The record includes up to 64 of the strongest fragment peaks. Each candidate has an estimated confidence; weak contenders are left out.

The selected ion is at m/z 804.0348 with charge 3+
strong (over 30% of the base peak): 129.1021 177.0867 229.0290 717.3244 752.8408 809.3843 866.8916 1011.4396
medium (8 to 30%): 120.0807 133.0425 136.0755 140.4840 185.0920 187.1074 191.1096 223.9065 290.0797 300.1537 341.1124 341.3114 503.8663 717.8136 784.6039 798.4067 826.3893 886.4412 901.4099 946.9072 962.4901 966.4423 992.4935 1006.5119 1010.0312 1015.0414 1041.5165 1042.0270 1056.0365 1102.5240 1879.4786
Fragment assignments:
177.0867,y2
826.3893,b7
1102.5240,b9
717.3244,b12^2
752.8408,b13^2
809.3843,b14^2
866.8916,b15^2
946.9072,b16^2
1011.4396,b17^2
300.1537,internal DAL
133.0425,imm C(cam)
136.0755,imm Y
Top hit: KTEGC(+57.02)HIYLSEDALDC(+57.02)EIVSA (90%)
Theoretical neutral mass: 2409.0828 Da | Precursor error: -0.1 ppm | Share of listed intensity explained: 41% | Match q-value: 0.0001 | Protein match: Adenylyl cyclase-associated protein 2 (CAP2, P40123) | Protein positions: 415-435 | Organism: Homo sapiens | Stretches of unproven order: K1-I7, Y8-L9, S10-D12, I18-V19, S20-A21

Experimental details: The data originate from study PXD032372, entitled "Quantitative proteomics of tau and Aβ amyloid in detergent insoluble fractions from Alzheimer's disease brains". The sample is from Homo sapiens. Recorded for this sample: material: frontal cortex; clinical group: Alzheimer's disease. Proteolytic enzyme: Lys-N. Fragmentation by HCD; spectra measured on Orbitrap Eclipse.